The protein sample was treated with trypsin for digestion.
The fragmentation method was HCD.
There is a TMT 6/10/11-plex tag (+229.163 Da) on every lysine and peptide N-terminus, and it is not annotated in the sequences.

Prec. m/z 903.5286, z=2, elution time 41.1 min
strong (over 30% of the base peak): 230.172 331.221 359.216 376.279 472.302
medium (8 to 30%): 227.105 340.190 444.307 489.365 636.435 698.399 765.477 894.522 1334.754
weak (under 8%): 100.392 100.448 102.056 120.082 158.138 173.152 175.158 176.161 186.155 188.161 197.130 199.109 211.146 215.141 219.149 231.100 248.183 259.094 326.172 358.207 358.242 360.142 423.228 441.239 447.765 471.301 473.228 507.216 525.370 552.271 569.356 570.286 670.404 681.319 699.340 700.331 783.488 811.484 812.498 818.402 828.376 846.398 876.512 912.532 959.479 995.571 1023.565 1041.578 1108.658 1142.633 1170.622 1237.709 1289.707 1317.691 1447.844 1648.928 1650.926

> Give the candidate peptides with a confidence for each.
1. ELPELTEEFIK (0.99)

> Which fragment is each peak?
ion	m/z
immonium E	102.056
immonium F	120.082
internal LT-H2O	197.130
internal PE-CO	199.109
internal LP	211.146
internal LT	215.141
internal PE	227.105
tag ion	230.172
internal TE	231.100
internal EE	259.094
a1	331.221
internal LPE	340.190
b1	359.216
internal TEE	360.142
y1	376.279
internal PELT	441.239
a2	444.307
y5^2	447.765
b2	472.302
internal ELTE	473.228
y2	489.365
internal TEEF	507.216
b3	569.356
internal PELTE	570.286
y3	636.435
a4	670.404
b4	698.399
y4	765.477
a5	783.488
b5	811.484
y5-H2O	876.512
y5	894.522
b6	912.532
y6	995.571
b7-H2O	1023.565
b7	1041.578
y7	1108.658
a8	1142.633
b8	1170.622
y8	1237.709
b9	1317.691
y9	1334.754
y10	1447.844

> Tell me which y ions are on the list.
y1, y2, y3, y4, y5, y6, y7, y8, y9 and y10.

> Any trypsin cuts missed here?
None present.

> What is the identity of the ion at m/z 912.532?
m/z 912.532 is identified as b6, representing the first 6 residues (ELPELT), charge 1+.

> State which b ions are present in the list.
b1, b2, b3, b4, b5, b6, b7, b8 and b9.